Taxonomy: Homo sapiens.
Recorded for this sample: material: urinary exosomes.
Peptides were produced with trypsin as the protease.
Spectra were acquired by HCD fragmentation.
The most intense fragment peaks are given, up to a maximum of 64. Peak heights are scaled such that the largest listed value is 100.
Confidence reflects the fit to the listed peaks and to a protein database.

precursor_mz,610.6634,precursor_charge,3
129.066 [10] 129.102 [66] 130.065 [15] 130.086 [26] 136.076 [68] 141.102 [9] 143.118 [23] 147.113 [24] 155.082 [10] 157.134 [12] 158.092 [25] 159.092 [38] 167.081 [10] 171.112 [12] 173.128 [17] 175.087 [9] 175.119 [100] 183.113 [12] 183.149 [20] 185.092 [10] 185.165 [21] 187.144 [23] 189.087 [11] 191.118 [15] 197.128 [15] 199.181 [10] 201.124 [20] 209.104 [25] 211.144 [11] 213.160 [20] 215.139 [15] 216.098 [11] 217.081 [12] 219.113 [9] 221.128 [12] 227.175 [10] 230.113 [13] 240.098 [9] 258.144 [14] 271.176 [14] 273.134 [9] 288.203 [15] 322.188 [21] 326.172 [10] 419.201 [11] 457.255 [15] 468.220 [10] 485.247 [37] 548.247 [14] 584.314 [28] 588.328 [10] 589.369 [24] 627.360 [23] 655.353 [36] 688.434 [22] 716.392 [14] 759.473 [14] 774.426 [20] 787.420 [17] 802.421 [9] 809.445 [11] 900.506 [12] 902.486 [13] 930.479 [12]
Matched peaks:
158.092,y1-NH3
159.092,imm(W)
175.119,y1
271.176,y2-NH3
288.203,y2
457.255,y3-NH3
468.220,b4-NH3
485.247,b4
584.314,b5
588.328,y4
627.360,a6
655.353,b6
774.426,a7
787.420,y6
802.421,b7
900.506,y7
902.486,a8
930.479,b8
Top candidate: RAQEVAFQLAQNWIR
Match confidence: firm
PTMs: none
Chemical formula: C82H128N26O22
Explained intensity: 36%
From protein: Trehalase (TREH, O43280)
Measured neutral mass: 1828.968 Da
Order not fixed by the main ion series: R1-E4, A10-Q11, N12-W13